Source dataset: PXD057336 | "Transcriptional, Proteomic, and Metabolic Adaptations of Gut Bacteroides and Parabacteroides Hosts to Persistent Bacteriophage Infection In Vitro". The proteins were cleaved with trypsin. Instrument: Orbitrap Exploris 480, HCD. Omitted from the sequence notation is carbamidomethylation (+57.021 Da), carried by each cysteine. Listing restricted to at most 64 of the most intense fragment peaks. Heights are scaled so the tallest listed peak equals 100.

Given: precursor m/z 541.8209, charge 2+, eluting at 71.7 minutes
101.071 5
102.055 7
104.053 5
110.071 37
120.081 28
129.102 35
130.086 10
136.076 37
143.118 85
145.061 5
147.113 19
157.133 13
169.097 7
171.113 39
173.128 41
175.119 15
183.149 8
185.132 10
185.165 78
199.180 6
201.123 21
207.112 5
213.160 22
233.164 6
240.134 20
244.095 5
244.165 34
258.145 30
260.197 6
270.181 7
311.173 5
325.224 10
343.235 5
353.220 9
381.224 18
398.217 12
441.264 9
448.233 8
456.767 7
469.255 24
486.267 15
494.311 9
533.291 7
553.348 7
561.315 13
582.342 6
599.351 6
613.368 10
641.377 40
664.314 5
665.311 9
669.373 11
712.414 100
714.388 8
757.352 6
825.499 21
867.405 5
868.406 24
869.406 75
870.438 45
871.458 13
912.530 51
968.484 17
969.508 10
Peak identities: y1 +K 147.113, y2 +P 244.165, y3 +H 381.224, y4 +L 494.311, y5 +F 641.377, y6 +A 712.414, y7 +I 825.499, y8 +S 912.530, y8 2+ 456.767, b2 +GL 171.113, b3 +S 258.145, y1-H2O 129.102, y1-NH3 130.086, b3-H2O 240.134, b4-H2O 353.220, a2 143.118, int(LS-CO) 173.128, int(LS) 201.123, int(FLH) 398.217, int(AFLH) 469.255, immonium H 110.071, immonium F 120.081
Assignment: GLSIAFLHPK (firm, 99%)
Modified residues: none; Elemental formula: C52H83N13O12; Calculated mass: 1081.6284 Da; Bonds covered: 8 of 9; Source protein: Methylmalonyl-CoA epimerase (mce, A0AB37MDU6); Residues: 113-122; Cleavage: one end was not made by the enzyme